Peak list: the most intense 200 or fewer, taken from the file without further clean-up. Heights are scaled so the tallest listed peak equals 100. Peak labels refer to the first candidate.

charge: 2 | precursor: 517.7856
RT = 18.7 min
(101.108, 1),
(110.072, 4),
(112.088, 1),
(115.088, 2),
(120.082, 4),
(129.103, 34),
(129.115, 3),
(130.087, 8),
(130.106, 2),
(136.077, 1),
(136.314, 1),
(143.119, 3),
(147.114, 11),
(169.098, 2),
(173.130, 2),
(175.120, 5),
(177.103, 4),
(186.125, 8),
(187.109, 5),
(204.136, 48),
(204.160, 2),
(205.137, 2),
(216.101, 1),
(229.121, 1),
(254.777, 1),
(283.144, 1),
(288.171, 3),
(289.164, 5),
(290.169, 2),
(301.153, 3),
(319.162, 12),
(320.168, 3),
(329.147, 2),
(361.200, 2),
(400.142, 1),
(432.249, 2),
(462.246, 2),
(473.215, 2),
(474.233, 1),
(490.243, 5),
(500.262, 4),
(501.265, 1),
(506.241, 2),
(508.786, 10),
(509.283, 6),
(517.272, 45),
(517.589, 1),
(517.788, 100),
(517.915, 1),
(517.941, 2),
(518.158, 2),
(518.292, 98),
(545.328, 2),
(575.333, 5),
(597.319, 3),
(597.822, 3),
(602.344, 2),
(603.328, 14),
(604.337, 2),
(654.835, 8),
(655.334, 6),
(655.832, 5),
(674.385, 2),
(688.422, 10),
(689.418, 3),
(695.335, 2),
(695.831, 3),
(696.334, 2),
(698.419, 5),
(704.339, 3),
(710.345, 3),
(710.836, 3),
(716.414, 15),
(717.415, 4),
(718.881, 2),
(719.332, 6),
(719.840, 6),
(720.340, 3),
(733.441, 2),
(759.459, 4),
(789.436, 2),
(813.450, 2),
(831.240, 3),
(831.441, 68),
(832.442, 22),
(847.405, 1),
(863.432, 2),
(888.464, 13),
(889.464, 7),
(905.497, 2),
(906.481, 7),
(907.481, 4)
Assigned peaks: 147.114 y1 +K | 204.136 y2 +G | 319.162 y3 +D | 432.249 y4 +I | 545.328 y5 +I | 674.385 y6 +E | 361.200 b3 +GFR | 490.243 b4 +E | 603.328 b5 +I | 716.414 b6 +I | 831.441 b7 +D | 888.464 b8 +G | 129.103 y1-H2O | 130.087 y1-NH3 | 186.125 y2-H2O | 187.109 y2-NH3 | 301.153 y3-H2O | 813.450 y7-NH3 | 473.215 b4-NH3 | 177.103 a2 | 462.246 a4 | 575.333 a5 | 688.422 a6 | 508.786 prec-H2O 2+ | 517.788 prec 2+ | 229.121 ID internal | 101.108 imm(K) | 112.088 imm(R-NH3) | 120.082 imm(F) | 129.115 imm(R) | 130.106 y1-H2O isotope | 205.137 y2 isotope | 320.168 y3 isotope | 604.337 b5 isotope | 717.415 b6 isotope | 832.442 b7 isotope | 889.464 b8 isotope
Ranking:
- GFREIIDGK (prob. 0.90)
Elemental formula: C46H75N13O14 | Calculated mass: 1033.5556 Da | Precursor error: +1.0 ppm | Matched intensity: 60% | Neutral mass: 1033.557 Da

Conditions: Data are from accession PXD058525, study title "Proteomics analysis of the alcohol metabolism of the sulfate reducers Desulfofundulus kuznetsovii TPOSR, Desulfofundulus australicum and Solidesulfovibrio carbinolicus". Conditions of this sample: material: cells; genotype: wild type; treatment: electron donor: ethanol; dose: 20 mM; medium: sulfate basal medium with cobalt and vitamin B12; time: mid-exponential phase. Digestion: trypsin. Spectra from Orbitrap Exploris 480, fragmentation method HCD.